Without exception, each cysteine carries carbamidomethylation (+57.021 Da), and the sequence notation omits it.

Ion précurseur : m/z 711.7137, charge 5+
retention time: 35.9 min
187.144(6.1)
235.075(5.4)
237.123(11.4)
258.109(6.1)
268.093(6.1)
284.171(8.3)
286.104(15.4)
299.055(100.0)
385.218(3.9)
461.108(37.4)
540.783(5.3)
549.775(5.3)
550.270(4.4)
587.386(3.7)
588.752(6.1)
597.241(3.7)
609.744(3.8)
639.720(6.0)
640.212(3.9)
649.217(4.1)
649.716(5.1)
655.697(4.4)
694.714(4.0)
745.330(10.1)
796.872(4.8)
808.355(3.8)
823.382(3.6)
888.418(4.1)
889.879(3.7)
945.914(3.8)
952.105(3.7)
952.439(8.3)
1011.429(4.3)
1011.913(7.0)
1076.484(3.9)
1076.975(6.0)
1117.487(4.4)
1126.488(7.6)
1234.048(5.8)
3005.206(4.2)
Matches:
* DSTYSM(+15.99)SSTLTLTKDEYERHN(-17.03)SYTCEATHK (35%)
* none of these (65%)
Observed mass: 3553.532 Da
Peak labels:
  286.104 b3-H2O+
  745.330 y6+
  284.171 y2+
  952.439 y24+++ isotope
  1126.488 y18++
  1011.913 y16++
  1117.487 y18-H2O++
  385.218 y3+
  808.355 y13++
  952.105 y24+++
  597.241 y10++
  889.879 y14++

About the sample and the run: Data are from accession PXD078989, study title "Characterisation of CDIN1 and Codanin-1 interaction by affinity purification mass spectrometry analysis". Sample source (organism): Homo sapiens. Experimental condition: strain: HUDEP-2. The peptides result from digestion with trypsin. MS/MS on Q Exactive, fragmentation by HCD.